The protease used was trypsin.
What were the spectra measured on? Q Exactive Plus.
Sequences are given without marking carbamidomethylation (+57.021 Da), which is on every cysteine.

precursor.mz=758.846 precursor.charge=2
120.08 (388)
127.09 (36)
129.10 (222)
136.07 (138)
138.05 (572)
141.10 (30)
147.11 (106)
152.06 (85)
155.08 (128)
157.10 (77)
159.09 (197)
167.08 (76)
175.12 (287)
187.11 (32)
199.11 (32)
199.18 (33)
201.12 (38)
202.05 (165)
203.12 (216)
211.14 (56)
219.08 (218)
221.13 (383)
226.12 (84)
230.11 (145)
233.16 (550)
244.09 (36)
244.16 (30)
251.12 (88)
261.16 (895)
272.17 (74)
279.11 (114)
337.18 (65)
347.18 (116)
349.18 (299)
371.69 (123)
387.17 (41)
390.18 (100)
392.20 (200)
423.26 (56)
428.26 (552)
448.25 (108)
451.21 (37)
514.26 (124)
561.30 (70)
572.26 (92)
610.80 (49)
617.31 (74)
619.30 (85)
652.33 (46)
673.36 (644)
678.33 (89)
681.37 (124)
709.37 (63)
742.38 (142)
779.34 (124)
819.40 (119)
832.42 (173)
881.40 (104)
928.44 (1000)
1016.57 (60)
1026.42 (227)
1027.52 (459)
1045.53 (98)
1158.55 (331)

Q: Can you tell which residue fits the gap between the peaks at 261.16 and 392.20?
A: Here the gap is 131.04, a match for methionine (M) with its residue mass of 131.04.

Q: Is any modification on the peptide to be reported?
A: Yes; phosphorylation on S7.

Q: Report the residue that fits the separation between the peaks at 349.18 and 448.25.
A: The residue mass of valine (V) is 99.07, which matches the gap of 99.07.

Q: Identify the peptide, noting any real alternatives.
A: IFMVGES[Phospho]PQVSSR
ID confidence: very strong

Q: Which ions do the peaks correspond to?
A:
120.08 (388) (F immonium)
127.09 (36) (?)
129.10 (222) (internal VG-CO)
136.07 (138) (?)
138.05 (572) (?)
141.10 (30) (?)
147.11 (106) (?)
152.06 (85) (?)
155.08 (128) (?)
157.10 (77) (internal VG)
159.09 (197) (?)
167.08 (76) (?)
175.12 (287) (y1)
187.11 (32) (internal VS)
199.11 (32) (?)
199.18 (33) (?)
201.12 (38) (?)
202.05 (165) (?)
203.12 (216) (?)
211.14 (56) (?)
219.08 (218) (?)
221.13 (383) (?)
226.12 (84) (internal PQ)
230.11 (145) (?)
233.16 (550) (a2)
244.09 (36) (?)
244.16 (30) (?)
251.12 (88) (internal FM-CO)
261.16 (895) (b2)
272.17 (74) (?)
279.11 (114) (internal FM)
337.18 (65) (y6^2)
347.18 (116) (?)
349.18 (299) (y3)
371.69 (123) (y7-H3PO4^2)
387.17 (41) (?)
390.18 (100) (?)
392.20 (200) (b3)
423.26 (56) (?)
428.26 (552) (?)
448.25 (108) (y4)
451.21 (37) (?)
514.26 (124) (y10-H3PO4^2)
561.30 (70) (?)
572.26 (92) (?)
610.80 (49) (?)
617.31 (74) (?)
619.30 (85) (?)
652.33 (46) (?)
673.36 (644) (y6)
678.33 (89) (?)
681.37 (124) (?)
709.37 (63) (?)
742.38 (142) (y7-H3PO4)
779.34 (124) (?)
819.40 (119) (?)
832.42 (173) (?)
881.40 (104) (?)
928.44 (1000) (y9-H3PO4)
1016.57 (60) (?)
1026.42 (227) (y9)
1027.52 (459) (y10-H3PO4)
1045.53 (98) (?)
1158.55 (331) (y11-H3PO4)

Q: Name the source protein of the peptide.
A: DNA helicase B (HELB, Q8NG08), residues 1052 to 1064.

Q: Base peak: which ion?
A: m/z: 928.44 | Ion: y9-H3PO4 | Description: the last 9 residues (GESPQVSSR), charge 1+ after loss of phosphoric acid

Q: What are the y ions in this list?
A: y1, y3, y4, y6 and y9.